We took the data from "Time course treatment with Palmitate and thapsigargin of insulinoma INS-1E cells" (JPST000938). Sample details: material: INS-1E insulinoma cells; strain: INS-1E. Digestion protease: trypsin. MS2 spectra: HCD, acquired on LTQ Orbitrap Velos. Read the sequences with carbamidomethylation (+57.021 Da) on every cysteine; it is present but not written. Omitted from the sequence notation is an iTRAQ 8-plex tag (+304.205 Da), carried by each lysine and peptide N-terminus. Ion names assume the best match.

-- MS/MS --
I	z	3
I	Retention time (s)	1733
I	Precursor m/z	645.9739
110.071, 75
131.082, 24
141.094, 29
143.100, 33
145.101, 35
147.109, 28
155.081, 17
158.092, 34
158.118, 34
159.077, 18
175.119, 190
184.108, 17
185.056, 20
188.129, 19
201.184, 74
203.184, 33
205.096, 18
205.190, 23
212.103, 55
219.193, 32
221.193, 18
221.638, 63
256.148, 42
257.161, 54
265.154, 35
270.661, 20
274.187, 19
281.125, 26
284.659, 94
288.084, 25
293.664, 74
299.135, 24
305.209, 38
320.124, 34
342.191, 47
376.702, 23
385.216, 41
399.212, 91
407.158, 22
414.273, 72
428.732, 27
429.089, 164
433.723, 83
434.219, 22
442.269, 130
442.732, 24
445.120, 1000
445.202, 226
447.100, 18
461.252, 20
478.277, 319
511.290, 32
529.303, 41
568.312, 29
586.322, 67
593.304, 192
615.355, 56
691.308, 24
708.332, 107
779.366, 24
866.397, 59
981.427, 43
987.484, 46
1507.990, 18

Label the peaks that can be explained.
y4 478.277, y5 593.304, y1 175.119, b1 442.269, y6 708.332, b3-H2O^2 284.659, b5^2 399.212, b6-H2O^2 433.723, Imm-H 110.071, b3^2 293.664, a1 414.273, b3 586.322, b1^2 221.638, y8 866.397, internal PN 212.103, y2-NH3 257.161, b4^2 342.191, y9 981.427, b2-H2O^2 256.148, b2 529.303, cleaved tag 305.209, b2^2 265.154, y1-NH3 158.092, internal DGF 320.124, b2-H2O 511.290, b3-H2O 568.312, internal PNS-H2O 281.125, internal N[Deamidated]DG 288.084, y7 779.366, internal PNS 299.135, y6-NH3 691.308, b6^2 442.732, internal SA-CO 131.082, b6-NH3^2 434.219, y4-NH3 461.252, y2 274.187, internal SA 159.077, internal GF 205.096, internal GP 155.081, internal PN-CO 184.108

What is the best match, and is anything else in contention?
HSGPNSADSAN[Deamidated]DGFVR
Match probability: 99%

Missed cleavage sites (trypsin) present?
No missed cleavages.

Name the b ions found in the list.
b1, b2, b3, b4, b5 and b6.